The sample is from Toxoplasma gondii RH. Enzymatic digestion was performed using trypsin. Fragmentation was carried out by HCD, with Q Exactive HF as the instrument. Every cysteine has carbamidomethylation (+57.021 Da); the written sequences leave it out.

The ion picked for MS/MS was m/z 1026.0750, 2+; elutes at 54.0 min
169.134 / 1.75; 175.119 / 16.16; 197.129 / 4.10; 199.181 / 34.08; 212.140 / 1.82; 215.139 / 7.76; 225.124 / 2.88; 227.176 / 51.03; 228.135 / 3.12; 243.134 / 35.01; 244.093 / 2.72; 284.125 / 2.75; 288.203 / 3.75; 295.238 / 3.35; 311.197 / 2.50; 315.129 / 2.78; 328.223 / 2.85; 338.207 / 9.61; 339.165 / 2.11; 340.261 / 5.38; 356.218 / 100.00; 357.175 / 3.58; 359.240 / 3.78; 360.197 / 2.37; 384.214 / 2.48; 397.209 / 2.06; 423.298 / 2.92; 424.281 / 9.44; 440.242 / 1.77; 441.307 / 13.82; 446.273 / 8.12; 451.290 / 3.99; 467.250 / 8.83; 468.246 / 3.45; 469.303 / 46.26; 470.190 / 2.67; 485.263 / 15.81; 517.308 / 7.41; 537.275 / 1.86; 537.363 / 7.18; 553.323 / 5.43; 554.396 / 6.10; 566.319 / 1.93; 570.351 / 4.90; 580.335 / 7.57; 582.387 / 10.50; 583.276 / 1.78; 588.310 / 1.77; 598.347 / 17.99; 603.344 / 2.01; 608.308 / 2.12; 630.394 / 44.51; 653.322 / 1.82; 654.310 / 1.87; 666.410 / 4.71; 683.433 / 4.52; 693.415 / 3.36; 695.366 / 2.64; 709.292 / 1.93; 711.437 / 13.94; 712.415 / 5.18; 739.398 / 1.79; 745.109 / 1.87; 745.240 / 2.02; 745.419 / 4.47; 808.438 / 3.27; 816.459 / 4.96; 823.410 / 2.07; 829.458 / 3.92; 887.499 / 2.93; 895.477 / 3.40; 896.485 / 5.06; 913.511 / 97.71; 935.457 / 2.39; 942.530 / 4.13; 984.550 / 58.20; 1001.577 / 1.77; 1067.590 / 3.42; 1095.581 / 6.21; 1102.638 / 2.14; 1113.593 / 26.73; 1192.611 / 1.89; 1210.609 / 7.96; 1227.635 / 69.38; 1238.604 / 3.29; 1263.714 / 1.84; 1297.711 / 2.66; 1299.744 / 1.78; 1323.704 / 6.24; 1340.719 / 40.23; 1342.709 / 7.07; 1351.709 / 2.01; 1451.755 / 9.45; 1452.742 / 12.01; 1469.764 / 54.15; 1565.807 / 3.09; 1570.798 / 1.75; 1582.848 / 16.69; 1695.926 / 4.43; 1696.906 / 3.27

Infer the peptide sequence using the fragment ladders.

Precursor m/z 1026.0750 at 2+ works out to 2050.135 Da neutral mass.

Stepping through the y ions from the C-terminus, beginning from water plus a proton (19.018):
y1 175.119: +156.101 = R
y2 288.203: +113.084 = L/I
y3 359.240: +71.037 = A
y4 446.273: +87.033 = S
y5 517.308: +71.035 = A
y6 630.394: +113.086 = L/I
y7 745.419: +115.025 = D
y8 816.459: +71.040 = A
y9 913.511: +97.052 = P
y10 984.550: +71.039 = A
y11 1113.593: +129.043 = E
y12 1227.635: +114.042 = N
y13 1340.719: +113.084 = L/I
y14 1469.764: +129.045 = E
y15 1582.848: +113.084 = L/I
y16 1695.926: +113.078 = L/I
Delta (MH+ - last y): 355.22 = an unresolved gap

b ions read from the N-terminal end; the starting point is a proton (1.007):
b2 227.176: +226.169 = a mass that would fit L/I + L/I
b3 356.218: +129.042 = E
b4 469.303: +113.085 = L/I
b5 582.387: +113.084 = L/I
b6 711.437: +129.050 = E

These singly charged ions give only part of the sequence: [gap 226.169]ELLELNEAPADLASALR. Read L as L or I.

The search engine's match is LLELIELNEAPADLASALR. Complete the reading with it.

- LL: calculated 226.168, observed 226.169
The peptide's calculated mass is 2050.131 Da.

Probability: 99%
Annotated peaks: y1 = 175.119, a2 = 199.181, int. LE-CO = 215.139, int. LE-H2O = 225.124, b2 = 227.176, int. LN = 228.135, int. LE = 243.134, int. NE = 244.093, int. PAD = 284.125, y2 = 288.203, int. NEA = 315.129, a3 = 328.223, b3-H2O = 338.207, int. ELN-H2O = 339.165, b3 = 356.218, int. ELN = 357.175, y3 = 359.240, int. PADL = 397.209, a4 = 441.307, y4 = 446.273, b4-H2O = 451.290, int. PADLA = 468.246, b4 = 469.303, int. ELIE = 485.263, y5 = 517.308, a5 = 554.396, b5 = 582.387, y6 = 630.394, a6 = 683.433, b6-H2O = 693.415, b6 = 711.437, y7 = 745.419, y8 = 816.459, y9-NH3 = 896.485, y9 = 913.511, y10 = 984.550, y11-H2O = 1095.581, y11 = 1113.593, y12-NH3 = 1210.609, y12 = 1227.635, y13-NH3 = 1323.704, y13 = 1340.719, y14-H2O = 1451.755, y14-NH3 = 1452.742, y14 = 1469.764, y15-NH3 = 1565.807, y15 = 1582.848, y16 = 1695.926